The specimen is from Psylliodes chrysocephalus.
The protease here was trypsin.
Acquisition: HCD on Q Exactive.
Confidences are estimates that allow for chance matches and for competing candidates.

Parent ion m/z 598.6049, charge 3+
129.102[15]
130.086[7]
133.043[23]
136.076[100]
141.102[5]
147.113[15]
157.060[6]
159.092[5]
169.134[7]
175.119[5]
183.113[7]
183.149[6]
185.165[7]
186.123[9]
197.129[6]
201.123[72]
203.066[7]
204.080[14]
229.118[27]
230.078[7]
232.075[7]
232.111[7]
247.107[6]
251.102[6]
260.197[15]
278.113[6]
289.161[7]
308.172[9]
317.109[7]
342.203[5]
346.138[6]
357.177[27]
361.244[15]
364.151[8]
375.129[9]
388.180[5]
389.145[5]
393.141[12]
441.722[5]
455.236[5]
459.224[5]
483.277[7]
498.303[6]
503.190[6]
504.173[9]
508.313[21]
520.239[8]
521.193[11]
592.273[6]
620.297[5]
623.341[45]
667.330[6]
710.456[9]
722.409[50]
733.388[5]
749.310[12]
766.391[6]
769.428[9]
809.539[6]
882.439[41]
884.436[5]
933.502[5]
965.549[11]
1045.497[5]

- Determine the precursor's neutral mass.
  The neutral mass is 1792.793 Da, from (m/z − 1.00728) × 3.

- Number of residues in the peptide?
  14 residues.

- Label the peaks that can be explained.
  147.113 -> y1, 260.197 -> y2, 361.244 -> y3, 508.313 -> y4, 623.341 -> y5, 722.409 -> y6, 882.439 -> y7, 441.722 -> y7++, 1045.497 -> y8, 229.118 -> b2, 357.177 -> b3, 520.239 -> b4, 749.310 -> b6, 129.102 -> y1-H2O, 130.086 -> y1-NH3, 201.123 -> a2, 230.078 -> int(ND), 278.113 -> int(YN), 346.138 -> int(DFT-H2O), 364.151 -> int(DFT), 393.141 -> int(YND), 133.043 -> immonium C(cam), 136.076 -> immonium Y

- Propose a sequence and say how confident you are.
  * DLQYNDYC(cam)VDFTLK: 99%
Probably mixed in: AHVFPDVPTVLESWAK [z=3] - 308.172 -> b3, 733.388 -> y6, 766.391 -> b7, 933.502 -> y8